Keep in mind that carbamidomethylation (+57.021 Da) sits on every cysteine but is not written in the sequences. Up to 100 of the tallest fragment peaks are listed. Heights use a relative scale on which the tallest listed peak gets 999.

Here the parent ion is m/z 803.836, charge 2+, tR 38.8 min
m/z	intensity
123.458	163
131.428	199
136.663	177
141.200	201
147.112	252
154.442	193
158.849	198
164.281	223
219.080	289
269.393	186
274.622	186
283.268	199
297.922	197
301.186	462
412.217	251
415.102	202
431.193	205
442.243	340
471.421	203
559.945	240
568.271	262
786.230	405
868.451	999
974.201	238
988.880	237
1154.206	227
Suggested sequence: M(ox)ADCGGMPQVDQPGK
Estimated probability: 85%
Competing matches: MADCGGM(ox)PQVDQPGK, probability 5%
Same sequence; the site is what is uncertain.
Formula: C63H103N19O24S3; Matched intensity: 36%; Protein match: N-myc downstream regulated 1a (NDRG1, A0A671YEM3); Protein positions: 283-297; Organism: Sparus aurata
Peak assignments under the best match: 147.112 y1, 301.186 y3, 868.451 y8, 219.080 b2, 412.217 y4-NH3, 568.271 PQVDQ internal

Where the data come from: This one is from Sparus aurata. Experimental condition: material: liver; trial: net handling; time: 45 days. The protein sample was treated with trypsin for digestion. Instrument: Q Exactive.